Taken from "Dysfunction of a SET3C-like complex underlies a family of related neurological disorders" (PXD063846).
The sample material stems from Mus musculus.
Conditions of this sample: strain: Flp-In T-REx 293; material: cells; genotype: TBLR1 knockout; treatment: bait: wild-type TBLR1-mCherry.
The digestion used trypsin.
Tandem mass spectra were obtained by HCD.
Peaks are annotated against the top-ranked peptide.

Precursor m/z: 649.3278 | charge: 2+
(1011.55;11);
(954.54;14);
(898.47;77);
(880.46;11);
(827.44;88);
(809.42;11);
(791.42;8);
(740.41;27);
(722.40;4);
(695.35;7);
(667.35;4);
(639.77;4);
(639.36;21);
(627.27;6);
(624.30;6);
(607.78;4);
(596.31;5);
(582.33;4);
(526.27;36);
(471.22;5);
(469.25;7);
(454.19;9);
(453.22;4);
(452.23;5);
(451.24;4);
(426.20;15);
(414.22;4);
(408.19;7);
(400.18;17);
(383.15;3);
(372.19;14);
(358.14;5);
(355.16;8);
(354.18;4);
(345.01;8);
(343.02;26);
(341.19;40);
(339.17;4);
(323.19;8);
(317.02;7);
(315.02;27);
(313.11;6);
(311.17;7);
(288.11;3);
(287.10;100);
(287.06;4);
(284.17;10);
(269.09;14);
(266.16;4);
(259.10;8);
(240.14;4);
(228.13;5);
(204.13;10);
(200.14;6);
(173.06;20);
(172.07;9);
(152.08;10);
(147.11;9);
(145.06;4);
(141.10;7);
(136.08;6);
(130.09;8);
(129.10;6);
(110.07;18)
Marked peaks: 147.11 = y1, 341.19 = y2, 469.25 = y3, 526.27 = y4, 639.36 = y5, 740.41 = y6, 827.44 = y7, 414.22 = y7++, 898.47 = y8, 1011.55 = y9, 173.06 = b2, 287.10 = b3, 400.18 = b4, 471.22 = b5, 129.10 = y1-H2O, 130.09 = y1-NH3, 451.24 = y3-H2O, 452.23 = y3-NH3, 809.42 = y7-H2O, 880.46 = y8-H2O, 269.09 = b3-H2O, 383.15 = b4-NH3, 454.19 = b5-NH3, 145.06 = a2, 259.10 = a3, 372.19 = a4, 172.07 = internal GN, 200.14 = internal NL-CO, 228.13 = internal NL, 110.07 = imm H
Best match: DGNLASTLGQH[Carbamidomethyl]K (confidence 0.75) / something unlisted (confidence 0.25)
Measured neutral mass: 1296.641 Da